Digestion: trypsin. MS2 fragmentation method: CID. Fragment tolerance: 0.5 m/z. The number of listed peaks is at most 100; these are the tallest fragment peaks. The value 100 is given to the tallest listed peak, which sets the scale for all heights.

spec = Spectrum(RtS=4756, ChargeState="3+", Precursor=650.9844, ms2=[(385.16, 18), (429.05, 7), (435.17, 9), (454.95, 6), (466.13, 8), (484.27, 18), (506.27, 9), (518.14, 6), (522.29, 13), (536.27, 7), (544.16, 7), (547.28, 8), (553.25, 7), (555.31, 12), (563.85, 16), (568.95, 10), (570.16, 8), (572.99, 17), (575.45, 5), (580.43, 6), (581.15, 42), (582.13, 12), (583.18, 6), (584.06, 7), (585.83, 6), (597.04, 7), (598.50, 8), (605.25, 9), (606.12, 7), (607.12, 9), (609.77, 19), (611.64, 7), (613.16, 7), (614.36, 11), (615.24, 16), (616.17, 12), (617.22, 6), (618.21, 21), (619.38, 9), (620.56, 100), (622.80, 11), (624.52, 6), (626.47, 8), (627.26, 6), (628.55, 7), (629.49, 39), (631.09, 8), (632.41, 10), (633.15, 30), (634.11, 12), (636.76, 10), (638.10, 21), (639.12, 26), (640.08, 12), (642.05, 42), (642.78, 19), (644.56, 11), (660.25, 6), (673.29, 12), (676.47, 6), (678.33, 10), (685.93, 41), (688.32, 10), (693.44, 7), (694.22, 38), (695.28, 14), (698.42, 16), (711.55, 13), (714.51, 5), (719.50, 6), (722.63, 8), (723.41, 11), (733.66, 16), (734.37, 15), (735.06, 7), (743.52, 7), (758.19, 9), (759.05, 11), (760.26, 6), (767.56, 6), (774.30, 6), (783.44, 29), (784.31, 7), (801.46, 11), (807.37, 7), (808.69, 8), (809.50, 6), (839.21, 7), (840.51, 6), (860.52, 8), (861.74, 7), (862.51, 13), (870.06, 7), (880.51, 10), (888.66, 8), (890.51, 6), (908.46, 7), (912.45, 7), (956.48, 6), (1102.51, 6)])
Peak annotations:
| m/z | ion |
|---|---|
| 466.13 | y3 |
| 581.15 | y4 |
| 694.22 | y5 |
| 807.37 | y6 |
| 908.46 | y7 |
| 639.12 | b8 |
| 522.29 | b11^2 |
| 572.99 | b12^2 |
| 629.49 | b13^2 |
| 685.93 | b14^2 |
| 620.56 | b13-18^2 |
| 582.13 | y4+i |
| 640.08 | b8+i |
| 695.28 | y5+i |
Peptide call: PIGGDAGAQLYTILDMC(+57.02)R
How sure: good, 90%
Formula: C83H135N23O27S2 | Theoretical neutral mass: 1949.9339 Da | Precursor mass error: -1.3 ppm | Intensity explained: 30% | Cleavages seen: 6 of 17